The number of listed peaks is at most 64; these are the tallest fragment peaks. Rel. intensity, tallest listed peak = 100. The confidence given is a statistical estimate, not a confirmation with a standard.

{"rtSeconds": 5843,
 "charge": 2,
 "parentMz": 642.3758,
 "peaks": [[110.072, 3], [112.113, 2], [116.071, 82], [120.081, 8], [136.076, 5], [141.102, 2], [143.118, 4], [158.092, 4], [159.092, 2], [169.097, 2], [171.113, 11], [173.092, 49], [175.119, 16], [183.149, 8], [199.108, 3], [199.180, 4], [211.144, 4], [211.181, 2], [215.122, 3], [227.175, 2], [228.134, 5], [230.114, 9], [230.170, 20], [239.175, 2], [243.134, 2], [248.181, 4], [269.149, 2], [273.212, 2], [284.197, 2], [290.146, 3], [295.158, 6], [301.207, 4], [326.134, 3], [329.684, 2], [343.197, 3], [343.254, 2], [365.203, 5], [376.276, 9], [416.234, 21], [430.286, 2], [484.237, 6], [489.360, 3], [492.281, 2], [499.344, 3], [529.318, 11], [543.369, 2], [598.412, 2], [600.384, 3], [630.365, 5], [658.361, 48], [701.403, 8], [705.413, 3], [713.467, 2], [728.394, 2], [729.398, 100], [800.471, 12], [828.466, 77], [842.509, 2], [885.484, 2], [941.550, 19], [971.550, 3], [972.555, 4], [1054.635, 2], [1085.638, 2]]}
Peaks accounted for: y1 (116.071), internal AV-CO (143.118), internal AV (171.113), y2 (173.092), internal IL-CO (199.180), internal IL (227.175), internal LGG (228.134), y3 (230.114), cleaved tag (230.170), internal LE (243.134), a1 (273.212), internal AVI (284.197), b1 (301.207), y4 (343.197), b2 (416.234), b3 (529.318), a4 (630.365), b4 (658.361), a5 (701.403), b5 (729.398), a6 (800.471), b6 (828.466), b7 (941.550), b8 (1054.635)
Best candidate: (tmt)-ADLEAVILGGP - very high
Modified residues: a TMT 6/10/11-plex tag on the N-terminus | Formula: C55[13C]4H99N12[15N]O18 | Calculated mass: 1282.7336 Da | Backbone bonds with an ion: 10 of 10 | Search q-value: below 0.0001 | Source protein: DUF3143 domain-containing protein (Synpcc7942_0265, Q31RM2) | Measured neutral mass: 1282.737 Da | Order not shown by the fragments: none

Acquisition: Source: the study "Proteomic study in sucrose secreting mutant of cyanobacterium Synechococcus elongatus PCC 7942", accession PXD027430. Biological source: Synechococcus elongatus PCC 7942 = FACHB-805. Recorded for this sample: strain: PCC 7942. Proteins were cut into peptides with trypsin. Measured on Q Exactive HF.